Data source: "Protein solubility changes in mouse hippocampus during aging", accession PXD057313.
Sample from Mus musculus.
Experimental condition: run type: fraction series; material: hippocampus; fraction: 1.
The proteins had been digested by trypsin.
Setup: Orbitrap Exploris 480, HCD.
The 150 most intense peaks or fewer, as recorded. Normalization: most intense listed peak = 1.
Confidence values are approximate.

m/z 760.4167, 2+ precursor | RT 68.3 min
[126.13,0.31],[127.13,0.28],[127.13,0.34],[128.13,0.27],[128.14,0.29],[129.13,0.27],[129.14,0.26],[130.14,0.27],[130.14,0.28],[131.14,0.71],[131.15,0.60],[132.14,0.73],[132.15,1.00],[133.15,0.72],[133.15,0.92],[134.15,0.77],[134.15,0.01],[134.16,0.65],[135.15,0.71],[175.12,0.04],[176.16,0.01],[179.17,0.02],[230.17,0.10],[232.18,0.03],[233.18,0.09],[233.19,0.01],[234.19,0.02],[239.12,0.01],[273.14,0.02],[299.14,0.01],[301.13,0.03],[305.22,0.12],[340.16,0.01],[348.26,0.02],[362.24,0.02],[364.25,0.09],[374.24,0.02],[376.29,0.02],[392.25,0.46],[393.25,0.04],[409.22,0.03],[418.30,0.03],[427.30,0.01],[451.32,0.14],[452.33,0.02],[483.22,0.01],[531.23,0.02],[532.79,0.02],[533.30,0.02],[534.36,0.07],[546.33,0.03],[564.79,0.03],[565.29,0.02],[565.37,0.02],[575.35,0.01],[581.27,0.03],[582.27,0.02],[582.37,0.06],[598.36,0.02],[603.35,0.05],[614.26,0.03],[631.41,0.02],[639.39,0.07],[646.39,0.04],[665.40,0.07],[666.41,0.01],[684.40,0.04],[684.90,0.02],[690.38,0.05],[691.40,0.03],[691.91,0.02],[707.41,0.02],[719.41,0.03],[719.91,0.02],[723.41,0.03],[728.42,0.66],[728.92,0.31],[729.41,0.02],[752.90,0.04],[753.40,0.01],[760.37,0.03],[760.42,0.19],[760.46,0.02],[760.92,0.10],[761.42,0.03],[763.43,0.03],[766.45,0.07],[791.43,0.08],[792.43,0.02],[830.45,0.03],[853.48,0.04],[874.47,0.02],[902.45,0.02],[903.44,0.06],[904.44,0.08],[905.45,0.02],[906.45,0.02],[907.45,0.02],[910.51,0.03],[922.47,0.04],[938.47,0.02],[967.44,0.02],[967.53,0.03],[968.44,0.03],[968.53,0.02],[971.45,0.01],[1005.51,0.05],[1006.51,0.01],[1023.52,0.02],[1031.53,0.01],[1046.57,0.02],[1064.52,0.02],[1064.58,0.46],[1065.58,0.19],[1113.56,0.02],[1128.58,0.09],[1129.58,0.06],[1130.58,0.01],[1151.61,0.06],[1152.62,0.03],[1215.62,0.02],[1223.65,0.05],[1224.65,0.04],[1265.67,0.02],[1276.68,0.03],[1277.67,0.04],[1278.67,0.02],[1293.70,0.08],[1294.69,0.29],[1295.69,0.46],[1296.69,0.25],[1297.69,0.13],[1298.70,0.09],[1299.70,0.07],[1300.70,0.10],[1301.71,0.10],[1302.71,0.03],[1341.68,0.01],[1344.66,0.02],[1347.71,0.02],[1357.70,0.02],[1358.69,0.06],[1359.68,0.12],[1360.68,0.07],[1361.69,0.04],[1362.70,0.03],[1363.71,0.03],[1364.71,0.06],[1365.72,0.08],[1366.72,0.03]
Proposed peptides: {"[TMTpro]-SPGGSTMM[Oxidation]K[TMTpro]": "65%", "[TMTpro]-SPGGSTM[Oxidation]MK[TMTpro]": "30%"}
The site of the modification is ambiguous.
Organism: Mus musculus
Observed mass: 1518.819 Da
What each peak is for the leading candidate:
mz,ion
126.13,tag reporter
127.13,tag reporter
127.13,tag reporter
128.13,tag reporter
128.14,tag reporter
129.13,tag reporter
129.14,tag reporter
130.14,tag reporter
130.14,tag reporter
131.14,tag reporter
131.15,tag reporter
132.14,tag reporter
132.15,tag reporter
133.15,tag reporter
133.15,tag reporter
134.15,tag reporter
134.15,tag reporter
134.16,tag reporter
135.15,tag reporter
299.14,PGGS internal
305.22,whole tag
364.25,a1
392.25,b1
393.25,b1 isotope
451.32,y1
452.33,y1 isotope
531.23,PGGSTM internal
532.79,y8-CH4SO++
533.30,y8-CH4SO++ isotope
534.36,y2-CH4SO
546.33,b3
564.79,y8++
565.29,y8++ isotope
575.35,a4
598.36,y2
603.35,b4
665.40,y3-CH4SO
666.41,y3-CH4SO isotope
690.38,b5
728.42,prec-CH4SO++
728.92,prec-CH4SO++ isotope
729.41,y3
760.42,prec++
760.92,prec++ isotope
761.42,prec++ 2nd isotope
763.43,a6
766.45,y4-CH4SO
791.43,b6
792.43,b6 isotope
830.45,y4
853.48,y5-CH4SO
910.51,y6-CH4SO
922.47,b7
967.53,y7-CH4SO
968.53,y7-CH4SO isotope
1005.51,b8-CH4SO
1006.51,b8-CH4SO isotope
1031.53,y7
1064.58,y8-CH4SO
1065.58,y8-CH4SO isotope
1128.58,y8
1129.58,y8 isotope
1130.58,y8 2nd isotope